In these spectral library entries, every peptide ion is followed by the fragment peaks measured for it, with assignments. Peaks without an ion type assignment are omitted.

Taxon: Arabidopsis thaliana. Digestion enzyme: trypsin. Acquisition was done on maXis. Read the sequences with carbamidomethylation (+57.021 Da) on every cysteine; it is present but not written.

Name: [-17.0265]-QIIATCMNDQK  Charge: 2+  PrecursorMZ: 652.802
275.170 20 y2
310.214 22 a3
338.206 71 b3
372.186 26 y3-H2O
390.195 31 y3
409.238 26 b4
492.281 18 b5-H2O
635.277 100 y5
778.284 18 y6-NH3
878.349 15 y7-H2O
896.359 75 y7
949.380 23 y8-H2O
967.396 34 y8
Confidence in the match: 99%